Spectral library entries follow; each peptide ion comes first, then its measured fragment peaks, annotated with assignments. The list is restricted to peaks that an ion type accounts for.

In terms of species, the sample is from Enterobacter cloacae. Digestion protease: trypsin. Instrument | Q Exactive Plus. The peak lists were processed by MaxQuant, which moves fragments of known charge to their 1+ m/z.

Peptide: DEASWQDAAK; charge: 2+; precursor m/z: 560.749
84.05 9 immonium E-H2O
84.08 15 immonium K-NH3
88.04 8 a1
101.07 4 immonium Q
102.06 12 immonium E
129.10 24 y1-H2O
130.09 6 y1-NH3
131.08 3 int AS-CO
147.11 15 y1
159.08 6 int AS
159.09 11 immonium W
201.12 4 y2-NH3
217.08 90 a2
218.15 8 y2
244.09 3 int QD
245.08 100 b2
246.12 3 int SW-CO
274.12 4 int SW
289.19 15 y3
298.10 4 b3-H2O
315.13 5 int QDA
316.11 17 b3
359.68 3 y6++
385.13 3 b4-H2O
386.17 2 int QDAA
402.17 2 int SWQ
403.14 3 b4
404.22 20 y4
515.25 9 y5-NH3
532.27 25 y5
701.32 5 y6-NH3
718.35 41 y6
805.38 61 y7
858.42 4 y8-H2O
859.40 2 y8-NH3
876.42 59 y8
Chance of being right: 0.99

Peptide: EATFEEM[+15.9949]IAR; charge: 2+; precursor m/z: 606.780
84.05 6 immonium E-H2O
86.10 34 immonium L/I
102.06 7 a1
120.08 100 immonium F
173.09 21 a2
175.12 24 y1
183.08 13 b2-H2O
201.09 15 b2
229.13 10 y2-NH3
246.16 16 y2
284.12 15 b3-H2O
302.14 4 b3
359.24 7 y3
442.28 6 y4-CH4SO
497.73 5 y8-H2O++
506.28 9 y4
571.32 19 y5-CH4SO
635.32 34 y5
700.37 35 y6-CH4SO
746.35 7 y6-H2O
764.36 51 y6
847.44 36 y7-CH4SO
911.43 29 y7
948.48 18 y8-CH4SO
1012.48 14 y8
Chance of being right: 0.99